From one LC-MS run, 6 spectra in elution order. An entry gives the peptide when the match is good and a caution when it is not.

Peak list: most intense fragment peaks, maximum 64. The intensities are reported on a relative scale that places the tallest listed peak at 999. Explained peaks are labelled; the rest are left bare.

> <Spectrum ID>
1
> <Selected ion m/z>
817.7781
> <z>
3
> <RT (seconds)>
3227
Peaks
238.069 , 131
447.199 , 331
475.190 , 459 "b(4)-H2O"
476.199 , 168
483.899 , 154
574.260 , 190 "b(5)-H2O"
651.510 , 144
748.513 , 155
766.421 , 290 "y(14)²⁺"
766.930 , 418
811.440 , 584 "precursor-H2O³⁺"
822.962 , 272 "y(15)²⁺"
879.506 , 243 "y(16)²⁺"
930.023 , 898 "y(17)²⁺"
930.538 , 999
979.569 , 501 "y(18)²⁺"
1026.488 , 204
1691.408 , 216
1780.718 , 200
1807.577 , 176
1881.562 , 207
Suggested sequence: EPEHVTLIHVIDRPAIQAAQGR at M+1 (tentative, 60%)
Precursor neutral mass: 2450.312 Da (M+1 peak)

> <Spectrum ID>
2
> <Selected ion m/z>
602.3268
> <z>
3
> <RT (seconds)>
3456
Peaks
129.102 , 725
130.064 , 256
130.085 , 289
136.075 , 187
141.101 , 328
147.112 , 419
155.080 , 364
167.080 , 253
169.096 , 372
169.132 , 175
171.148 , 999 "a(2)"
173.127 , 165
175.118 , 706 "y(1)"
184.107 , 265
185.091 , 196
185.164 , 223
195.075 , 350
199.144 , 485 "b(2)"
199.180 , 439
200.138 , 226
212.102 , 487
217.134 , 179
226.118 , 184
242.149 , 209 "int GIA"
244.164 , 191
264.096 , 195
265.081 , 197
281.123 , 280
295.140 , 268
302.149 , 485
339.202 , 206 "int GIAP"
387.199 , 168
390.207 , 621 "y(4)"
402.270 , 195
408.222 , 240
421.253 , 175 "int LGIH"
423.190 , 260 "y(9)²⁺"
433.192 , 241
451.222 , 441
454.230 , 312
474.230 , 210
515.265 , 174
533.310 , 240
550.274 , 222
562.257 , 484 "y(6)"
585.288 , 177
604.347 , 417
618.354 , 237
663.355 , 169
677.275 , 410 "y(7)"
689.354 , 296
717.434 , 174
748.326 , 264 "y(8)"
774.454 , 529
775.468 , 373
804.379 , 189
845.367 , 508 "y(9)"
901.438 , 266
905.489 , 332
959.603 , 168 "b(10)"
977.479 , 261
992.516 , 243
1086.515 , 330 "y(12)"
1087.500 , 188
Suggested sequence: VVLGIHVGIAPADGDGASR at M+1 (firm, 99%)
Precursor neutral mass: 1803.959 Da (M+1 peak)

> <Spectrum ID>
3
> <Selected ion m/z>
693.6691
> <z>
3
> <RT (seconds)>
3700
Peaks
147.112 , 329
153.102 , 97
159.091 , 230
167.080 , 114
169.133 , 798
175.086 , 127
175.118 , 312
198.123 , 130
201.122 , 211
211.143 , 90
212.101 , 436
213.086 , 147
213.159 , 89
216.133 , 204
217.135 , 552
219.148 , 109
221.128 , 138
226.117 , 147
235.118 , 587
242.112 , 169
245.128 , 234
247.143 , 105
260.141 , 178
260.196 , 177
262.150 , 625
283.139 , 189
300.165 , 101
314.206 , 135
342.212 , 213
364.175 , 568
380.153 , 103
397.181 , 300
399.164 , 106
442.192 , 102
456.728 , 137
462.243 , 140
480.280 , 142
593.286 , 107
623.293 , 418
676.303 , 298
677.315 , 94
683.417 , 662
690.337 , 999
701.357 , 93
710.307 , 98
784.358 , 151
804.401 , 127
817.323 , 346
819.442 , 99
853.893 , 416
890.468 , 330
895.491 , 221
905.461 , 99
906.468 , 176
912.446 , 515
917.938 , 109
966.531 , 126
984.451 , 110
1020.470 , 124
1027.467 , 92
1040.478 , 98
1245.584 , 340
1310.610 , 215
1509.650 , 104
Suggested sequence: no reliable match
Precursor neutral mass: 2077.985 Da

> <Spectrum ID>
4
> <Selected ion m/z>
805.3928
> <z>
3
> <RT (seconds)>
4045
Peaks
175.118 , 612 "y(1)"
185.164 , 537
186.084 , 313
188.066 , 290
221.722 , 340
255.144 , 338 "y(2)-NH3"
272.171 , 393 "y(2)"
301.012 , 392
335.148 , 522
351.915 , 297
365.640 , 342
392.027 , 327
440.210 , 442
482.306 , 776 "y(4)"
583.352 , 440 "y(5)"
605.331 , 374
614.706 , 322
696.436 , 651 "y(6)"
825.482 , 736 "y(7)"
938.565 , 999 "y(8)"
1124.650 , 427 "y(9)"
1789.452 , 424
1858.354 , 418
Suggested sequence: KQTGGHGQYGDC[Carbamidomethyl]WLELTPLPR at M+1 (good, 90%)
Precursor neutral mass: 2413.157 Da (M+1 peak)

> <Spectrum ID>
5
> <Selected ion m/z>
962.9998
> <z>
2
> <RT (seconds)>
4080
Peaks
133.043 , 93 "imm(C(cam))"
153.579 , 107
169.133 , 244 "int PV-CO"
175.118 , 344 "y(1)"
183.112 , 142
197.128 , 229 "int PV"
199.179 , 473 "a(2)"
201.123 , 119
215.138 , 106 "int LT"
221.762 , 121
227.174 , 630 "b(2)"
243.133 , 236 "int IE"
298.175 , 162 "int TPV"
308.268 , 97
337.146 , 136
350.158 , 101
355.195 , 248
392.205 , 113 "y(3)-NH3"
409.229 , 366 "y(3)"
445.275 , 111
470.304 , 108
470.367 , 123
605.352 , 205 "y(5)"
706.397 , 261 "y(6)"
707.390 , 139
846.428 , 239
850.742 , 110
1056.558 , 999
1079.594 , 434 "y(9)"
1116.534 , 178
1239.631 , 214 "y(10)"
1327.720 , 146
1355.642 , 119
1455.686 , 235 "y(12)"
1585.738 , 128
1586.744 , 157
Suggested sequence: LLIETDC[Carbamidomethyl]PYLTPVPHR at M+1 (firm, 99%)
Precursor neutral mass: 1923.985 Da (M+1 peak)

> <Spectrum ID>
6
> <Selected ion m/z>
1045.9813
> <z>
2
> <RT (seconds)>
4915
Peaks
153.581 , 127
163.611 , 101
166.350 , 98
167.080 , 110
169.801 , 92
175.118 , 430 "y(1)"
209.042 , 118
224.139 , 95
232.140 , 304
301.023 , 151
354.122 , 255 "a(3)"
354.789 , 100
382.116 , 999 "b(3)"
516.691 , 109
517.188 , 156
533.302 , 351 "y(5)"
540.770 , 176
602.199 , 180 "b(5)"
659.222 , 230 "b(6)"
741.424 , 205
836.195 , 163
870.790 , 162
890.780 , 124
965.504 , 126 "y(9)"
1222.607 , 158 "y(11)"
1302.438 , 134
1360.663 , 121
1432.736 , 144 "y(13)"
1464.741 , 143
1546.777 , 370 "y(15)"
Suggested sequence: C[Pyro-carbamidomethyl]THYGGPLEQGLFDGTTVR (tentative, 40%)
Precursor neutral mass: 2089.948 Da

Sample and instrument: Material from Nitrospira moscoviensis was analysed. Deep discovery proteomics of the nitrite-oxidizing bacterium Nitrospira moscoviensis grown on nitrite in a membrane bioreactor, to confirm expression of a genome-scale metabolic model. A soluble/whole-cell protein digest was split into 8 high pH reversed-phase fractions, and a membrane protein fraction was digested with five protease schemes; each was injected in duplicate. Sample conditions: run type: fraction series; strain: M-1; genome: NZ_CP011801.1; material: cells; medium: NOB mineral salts medium with nitrite; setting: membrane bioreactor, steady state; extract: soluble protein fraction, high pH reversed-phase fractionated; fraction: high pH fraction 6. The protein sample was treated with trypsin for digestion. Instrument of acquisition: Q Exactive.